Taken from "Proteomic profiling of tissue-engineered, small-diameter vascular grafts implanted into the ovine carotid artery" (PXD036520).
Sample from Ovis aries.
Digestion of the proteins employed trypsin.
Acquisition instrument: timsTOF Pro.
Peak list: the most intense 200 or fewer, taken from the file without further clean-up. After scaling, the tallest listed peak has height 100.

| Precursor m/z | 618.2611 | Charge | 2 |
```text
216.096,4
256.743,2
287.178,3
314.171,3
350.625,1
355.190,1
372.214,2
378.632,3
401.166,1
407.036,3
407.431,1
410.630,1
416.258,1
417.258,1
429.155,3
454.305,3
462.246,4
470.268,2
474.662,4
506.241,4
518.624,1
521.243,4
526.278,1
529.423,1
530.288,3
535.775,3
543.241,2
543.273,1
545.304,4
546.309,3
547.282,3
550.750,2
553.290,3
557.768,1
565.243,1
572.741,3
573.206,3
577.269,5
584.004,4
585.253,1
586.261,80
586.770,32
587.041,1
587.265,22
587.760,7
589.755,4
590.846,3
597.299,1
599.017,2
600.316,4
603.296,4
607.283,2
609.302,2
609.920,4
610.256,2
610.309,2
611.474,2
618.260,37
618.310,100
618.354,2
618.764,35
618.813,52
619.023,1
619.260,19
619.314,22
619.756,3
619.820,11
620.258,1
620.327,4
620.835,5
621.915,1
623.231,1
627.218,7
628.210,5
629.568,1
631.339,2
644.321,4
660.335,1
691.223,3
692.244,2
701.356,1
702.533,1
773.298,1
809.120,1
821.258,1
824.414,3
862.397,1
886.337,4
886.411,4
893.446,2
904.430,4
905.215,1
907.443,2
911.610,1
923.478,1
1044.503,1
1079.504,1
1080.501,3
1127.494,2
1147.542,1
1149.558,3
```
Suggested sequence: C[Pyro-carbamidomethyl]REM[Oxidation]DEQIR [40%]
Precursor neutral mass: 1234.508 Da
Labelled peaks:
- y3, 416.26
- y4, 545.30
- y5, 660.34
- b3, 429.16
- b5, 691.22
- b6++, 410.63
- b7++, 474.66
- b5-CH4SO, 627.22
- prec-CH4SO++, 586.26
- prec++, 618.26
- prec++ isotope, 618.76
- prec++ 2nd isotope, 619.26